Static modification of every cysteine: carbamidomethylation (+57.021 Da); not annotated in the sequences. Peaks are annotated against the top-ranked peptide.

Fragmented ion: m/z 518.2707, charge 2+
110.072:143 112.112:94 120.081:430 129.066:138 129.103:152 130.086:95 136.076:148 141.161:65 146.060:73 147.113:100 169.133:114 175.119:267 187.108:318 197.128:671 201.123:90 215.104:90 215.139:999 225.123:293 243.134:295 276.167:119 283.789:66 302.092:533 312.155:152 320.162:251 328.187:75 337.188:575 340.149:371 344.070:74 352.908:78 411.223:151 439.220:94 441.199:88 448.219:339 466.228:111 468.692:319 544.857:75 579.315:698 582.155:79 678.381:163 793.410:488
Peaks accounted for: {"215.139": "a2", "579.315": "y4", "337.188": "y2", "793.410": "y6", "340.149": "b3-H2O", "448.219": "y3-H2O", "187.108": "internal DV-CO", "243.134": "b2", "225.123": "b2-H2O", "320.162": "y2-NH3", "678.381": "y5", "129.103": "y1-H2O", "466.228": "y3", "147.113": "y1", "130.086": "y1-NH3", "439.220": "b4-H2O", "215.104": "internal DV", "328.187": "internal IDV"}
Candidate peptides: {"EIDVIEW[+3.9949]K": "high, 90%"}
Chemical formula: C47H74N10O16
Precursor error: -1.5 ppm
Matched intensity: 58%
Bond coverage: 6 of 7
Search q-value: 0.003
Precursor neutral mass: 1034.527 Da

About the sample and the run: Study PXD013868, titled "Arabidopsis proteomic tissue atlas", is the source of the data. Sample: Arabidopsis thaliana. Experimental condition: strain: Columbia-0; genotype: wild type. The protease here was trypsin. Instrument used: Q Exactive HF. Fragmentation used: HCD.